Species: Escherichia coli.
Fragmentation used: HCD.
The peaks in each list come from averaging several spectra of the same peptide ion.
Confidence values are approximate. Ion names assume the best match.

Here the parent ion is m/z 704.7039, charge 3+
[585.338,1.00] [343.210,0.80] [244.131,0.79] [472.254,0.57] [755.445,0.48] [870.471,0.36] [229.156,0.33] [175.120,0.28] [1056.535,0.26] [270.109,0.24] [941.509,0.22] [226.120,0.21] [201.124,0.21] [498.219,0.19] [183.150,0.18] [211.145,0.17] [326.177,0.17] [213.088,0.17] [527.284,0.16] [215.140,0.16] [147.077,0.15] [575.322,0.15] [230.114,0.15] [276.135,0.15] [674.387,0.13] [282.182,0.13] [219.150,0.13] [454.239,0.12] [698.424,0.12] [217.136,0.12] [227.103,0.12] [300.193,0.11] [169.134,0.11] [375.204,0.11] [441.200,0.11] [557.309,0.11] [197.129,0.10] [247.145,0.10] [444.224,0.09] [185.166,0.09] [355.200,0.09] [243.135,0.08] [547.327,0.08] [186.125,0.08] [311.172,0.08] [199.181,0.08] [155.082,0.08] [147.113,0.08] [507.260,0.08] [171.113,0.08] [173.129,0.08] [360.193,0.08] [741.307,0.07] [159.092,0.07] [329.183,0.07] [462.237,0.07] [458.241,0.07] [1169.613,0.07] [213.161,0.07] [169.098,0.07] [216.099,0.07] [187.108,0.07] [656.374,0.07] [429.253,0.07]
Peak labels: 155.082 (int(GP)), 169.098 (int(PA)), 171.113 (int(GL)), 173.129 (int(SL-CO)), 175.120 (y1), 185.166 (int(LV-CO)), 201.124 (int(SL)), 213.088 (int(PD)), 213.161 (int(LV)), 215.140 (int(LE-CO)), 216.099 (int(QS)), 219.150 (a2), 227.103 (int(EP)), 243.135 (int(LE)), 247.145 (b2), 270.109 (int(GPD)), 276.135 (int(FQ)), 282.182 (int(SLV-H2O)), 300.193 (int(SLV)), 311.172 (int(QSL-H2O)), 326.177 (int(PDL)), 329.183 (int(QSL)), 343.210 (y3), 375.204 (b3), 441.200 (int(PDLD)), 444.224 (b4-H2O), 454.239 (y4-H2O), 462.237 (b4), 472.254 (y4), 547.327 (a5), 557.309 (b5-H2O), 575.322 (b5), 585.338 (y5), 656.374 (b6-H2O), 674.387 (b6), 698.424 (y6), 755.445 (y7), 870.471 (y8), 941.509 (y9), 1169.613 (y11)
Assignment: VFQSLVGPDLDADGLLEPAR (prob. 0.99)
Modified residues: none
Calculated mass: 2111.0899 Da
Cleavages seen: 14 of 19
Protein match: Ribosomal RNA small subunit methyltransferase J (rsmJ, P68567)
Position in protein: 189-208
Taxon: Escherichia coli
Residues whose order the peaks leave open: V1-F2, G7-D9, L10-D11, P18-A19